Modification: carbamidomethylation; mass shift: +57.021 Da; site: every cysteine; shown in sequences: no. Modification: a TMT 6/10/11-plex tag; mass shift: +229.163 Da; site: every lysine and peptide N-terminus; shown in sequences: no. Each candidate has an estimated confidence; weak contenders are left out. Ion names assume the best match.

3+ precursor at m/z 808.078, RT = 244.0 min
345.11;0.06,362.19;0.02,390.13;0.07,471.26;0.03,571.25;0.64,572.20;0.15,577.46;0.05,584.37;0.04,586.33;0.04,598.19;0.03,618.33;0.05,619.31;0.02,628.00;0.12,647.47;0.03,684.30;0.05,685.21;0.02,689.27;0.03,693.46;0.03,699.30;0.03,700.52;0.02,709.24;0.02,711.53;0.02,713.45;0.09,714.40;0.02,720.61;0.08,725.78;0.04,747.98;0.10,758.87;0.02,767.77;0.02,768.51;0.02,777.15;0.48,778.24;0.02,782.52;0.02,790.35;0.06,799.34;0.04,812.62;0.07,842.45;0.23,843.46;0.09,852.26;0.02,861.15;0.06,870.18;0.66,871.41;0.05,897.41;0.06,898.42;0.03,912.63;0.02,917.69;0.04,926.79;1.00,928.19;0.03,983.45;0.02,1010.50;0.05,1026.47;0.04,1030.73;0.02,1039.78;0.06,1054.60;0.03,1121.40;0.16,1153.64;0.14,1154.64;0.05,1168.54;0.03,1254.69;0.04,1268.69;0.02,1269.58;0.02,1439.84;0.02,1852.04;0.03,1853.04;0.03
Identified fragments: 345.11 [y2 +YY], 571.25 [y4 +PE], 684.30 [y5 +L], 799.34 [y6 +D], 983.45 [y8 +LA], 1168.54 [y10 +GQ], 1269.58 [y11 +T], 471.26 [b3 +LGA], 584.37 [b4 +L], 713.45 [b5 +E], 842.45 [b6 +E], 1054.60 [b8 +PD], 1153.64 [b9 +V], 1254.69 [b10 +T], 628.00 [b10^2+], 1439.84 [b12 +GQ], 720.61 [b12^2+], 777.15 [b13^2+ +L], 812.62 [b14^2+ +A], 870.18 [b15^2+ +D], 1852.04 [b16 +L], 926.79 [b16^2+], 1121.40 [b19^2+ +PEY], 647.47 [b11-H2O^2+], 711.53 [b12-H2O^2+], 572.20 [y4 iso1], 685.21 [y5 iso1], 714.40 [b5 iso1], 843.46 [b6 iso1], 1154.64 [b9 iso1], 1853.04 [b16 iso1]
Suggested sequence: LGALEEPDVTGQLADLPEYY
Chance of being right: 99%
Modifications: only the fixed ones | Formula: C107[13C]4H169N22[15N]O37 | Matched intensity: 79% | Bonds covered: 14 of 19 | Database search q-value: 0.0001 | Precursor neutral mass: 2421.212 Da | Cleavage: one end was not made by the enzyme | Order not shown by the fragments: L1-A3, P7-D8, G11-Q12, P17-E18

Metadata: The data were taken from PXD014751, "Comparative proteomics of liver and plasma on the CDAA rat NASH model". The sample originates from Rattus norvegicus. The proteins had been digested by trypsin. Fragmentation: CID; instrument: Orbitrap Fusion Lumos. Expect fragment mass errors of up to 0.5 m/z.